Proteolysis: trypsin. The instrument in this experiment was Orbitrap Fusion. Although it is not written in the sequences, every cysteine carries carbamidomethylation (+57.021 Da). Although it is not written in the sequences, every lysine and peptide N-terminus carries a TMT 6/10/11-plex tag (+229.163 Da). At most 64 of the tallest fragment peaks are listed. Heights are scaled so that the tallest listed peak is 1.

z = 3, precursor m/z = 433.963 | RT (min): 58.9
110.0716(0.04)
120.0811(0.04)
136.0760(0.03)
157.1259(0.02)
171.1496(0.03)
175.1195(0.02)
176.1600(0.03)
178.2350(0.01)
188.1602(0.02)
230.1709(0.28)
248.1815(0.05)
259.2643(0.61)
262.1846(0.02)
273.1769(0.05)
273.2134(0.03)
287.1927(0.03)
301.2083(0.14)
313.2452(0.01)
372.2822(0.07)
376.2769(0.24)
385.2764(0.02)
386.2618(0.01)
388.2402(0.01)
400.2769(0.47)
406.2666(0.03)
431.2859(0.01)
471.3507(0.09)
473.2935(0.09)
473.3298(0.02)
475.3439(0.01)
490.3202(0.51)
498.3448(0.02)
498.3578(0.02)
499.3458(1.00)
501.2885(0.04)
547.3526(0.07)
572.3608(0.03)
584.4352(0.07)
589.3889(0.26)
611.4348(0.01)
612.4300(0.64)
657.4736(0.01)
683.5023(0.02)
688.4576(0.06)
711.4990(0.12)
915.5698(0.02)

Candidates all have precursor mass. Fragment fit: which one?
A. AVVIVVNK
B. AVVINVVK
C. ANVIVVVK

The answer is A, AVVIVVNK. Matches among the b and y ions: 9 for A, 7 for B and 3 for C.

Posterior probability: 0.99
Peak assignments:
* 230.1709 = tag ion
* 273.2134 = a1
* 301.2083 = b1
* 372.2822 = a2
* 376.2769 = y1
* 400.2769 = b2
* 471.3507 = a3
* 473.2935 = y2-NH3
* 490.3202 = y2
* 499.3458 = b3
* 572.3608 = y3-NH3
* 584.4352 = a4
* 589.3889 = y3
* 612.4300 = b4
* 683.5023 = a5
* 688.4576 = y4
* 711.4990 = b5